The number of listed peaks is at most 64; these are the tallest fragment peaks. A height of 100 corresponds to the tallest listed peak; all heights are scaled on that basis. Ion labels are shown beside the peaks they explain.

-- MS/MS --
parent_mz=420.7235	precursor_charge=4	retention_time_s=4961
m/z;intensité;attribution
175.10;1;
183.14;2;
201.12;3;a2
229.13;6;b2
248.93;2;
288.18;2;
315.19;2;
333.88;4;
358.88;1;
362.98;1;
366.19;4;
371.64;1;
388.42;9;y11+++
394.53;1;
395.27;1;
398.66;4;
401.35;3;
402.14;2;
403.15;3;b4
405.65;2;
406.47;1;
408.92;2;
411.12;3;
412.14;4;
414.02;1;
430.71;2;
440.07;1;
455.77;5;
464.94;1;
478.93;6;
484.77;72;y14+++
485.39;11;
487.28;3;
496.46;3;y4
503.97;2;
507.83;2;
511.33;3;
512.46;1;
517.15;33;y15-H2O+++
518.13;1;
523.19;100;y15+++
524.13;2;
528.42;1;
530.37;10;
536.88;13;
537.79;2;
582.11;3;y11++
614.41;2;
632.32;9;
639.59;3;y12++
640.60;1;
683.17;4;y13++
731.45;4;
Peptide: IDSSDGVKPDGIAHIR
Estimated confidence: confident
Mods: none | Formula: C71H118N22O25 | Intensity explained: 65% | Backbone bonds with an ion: 6 of 15 | Precursor neutral mass: 1678.865 Da | Termini: one end was not made by the enzyme

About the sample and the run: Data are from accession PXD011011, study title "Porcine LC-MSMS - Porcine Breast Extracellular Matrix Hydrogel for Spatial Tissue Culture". The biological material was derived from Sus scrofa domesticus. Breast fatty tissue homogenised, defatted, decellularised with Triton X-100 or CHAPSO plus lipase, lyophilised; ECM proteins extracted with NaCl and urea/thiourea gradient, pooled, dialysed; LC-MS/MS on LTQ Orbitrap Elite. The sample was digested using trypsin. Mass spectrometer used: LTQ Orbitrap Elite. Expect fragment mass errors of up to 0.5 m/z.